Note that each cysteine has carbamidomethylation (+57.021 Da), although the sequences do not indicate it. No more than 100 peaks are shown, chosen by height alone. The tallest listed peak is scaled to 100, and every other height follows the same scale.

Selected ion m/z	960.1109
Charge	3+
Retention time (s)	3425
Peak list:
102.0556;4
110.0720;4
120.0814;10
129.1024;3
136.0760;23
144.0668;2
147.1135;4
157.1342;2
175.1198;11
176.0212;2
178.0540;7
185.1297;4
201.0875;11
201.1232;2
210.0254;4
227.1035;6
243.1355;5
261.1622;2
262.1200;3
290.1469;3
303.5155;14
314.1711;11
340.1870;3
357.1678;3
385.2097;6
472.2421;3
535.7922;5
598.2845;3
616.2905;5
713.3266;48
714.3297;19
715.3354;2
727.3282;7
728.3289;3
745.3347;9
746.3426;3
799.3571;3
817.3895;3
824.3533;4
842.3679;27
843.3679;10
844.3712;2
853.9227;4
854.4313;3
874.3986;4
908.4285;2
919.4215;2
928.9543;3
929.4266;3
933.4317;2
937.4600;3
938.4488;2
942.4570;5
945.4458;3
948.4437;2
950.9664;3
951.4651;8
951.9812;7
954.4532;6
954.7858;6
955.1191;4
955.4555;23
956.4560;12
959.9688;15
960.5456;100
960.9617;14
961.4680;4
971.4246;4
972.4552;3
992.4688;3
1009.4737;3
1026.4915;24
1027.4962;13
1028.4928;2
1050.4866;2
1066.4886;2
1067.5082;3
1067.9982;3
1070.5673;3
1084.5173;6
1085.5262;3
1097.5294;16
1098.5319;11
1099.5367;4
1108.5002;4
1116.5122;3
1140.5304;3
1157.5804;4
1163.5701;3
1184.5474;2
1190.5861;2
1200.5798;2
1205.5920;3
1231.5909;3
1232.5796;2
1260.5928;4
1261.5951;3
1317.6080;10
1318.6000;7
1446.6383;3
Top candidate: AEIASGSEPEIFNSEGYAALEPYYDR, 99%
Explained intensity: 58%; Backbone bonds with an ion: 19 of 25; From protein: Extracellular solute-binding protein (KB449_26640, A0ABT6TP79); Protein positions: 105-130
Explained peaks:
175.1198 → y1 +R
290.1469 → y2 +D
713.3266 → y5 +PYY
357.1678 → y5++
842.3679 → y6 +E
955.4555 → y7 +L
1026.4915 → y8 +A
1097.5294 → y9 +A
1260.5928 → y10 +Y
1317.6080 → y11 +G
1446.6383 → y12 +E
954.4532 → y16++
1067.5082 → y18++ +PE
201.0875 → b2 +AE
314.1711 → b3 +I
385.2097 → b4 +A
472.2421 → b5 +S
616.2905 → b7 +GS
745.3347 → b8 +E
971.4246 → b10 +PE
1084.5173 → b11 +I
1231.5909 → b12 +F
824.3533 → y6-H2O
1009.4737 → y8-NH3
945.4458 → y16-H2O++
598.2845 → b7-H2O
727.3282 → b8-H2O
157.1342 → int(IA-CO)
185.1297 → int(IA)
227.1035 → int(EP)
243.1355 → int(EI)
261.1622 → int(IF)
262.1200 → int(FN)
340.1870 → int(PEI)
102.0556 → imm. E
120.0814 → imm. F
136.0760 → imm. Y
714.3297 → y5 isotope
715.3354 → y5 2nd isotope
728.3289 → b8-H2O isotope
746.3426 → b8 isotope
843.3679 → y6 isotope
844.3712 → y6 2nd isotope
956.4560 → y7 isotope
1027.4962 → y8 isotope
1028.4928 → y8 2nd isotope
1085.5262 → b11 isotope
1098.5319 → y9 isotope
1099.5367 → y9 2nd isotope
1261.5951 → y10 isotope
1318.6000 → y11 isotope

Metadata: The origin of the sample is Cohnella sp. Conditions of this sample: strain: 56 VKM B-36720; genome: JAZDQE000000000; material: culture supernatant (secretome); extract: in-gel tryptic digest. The enzyme used for digestion was trypsin. How were the spectra acquired? On Q Exactive HF, using HCD.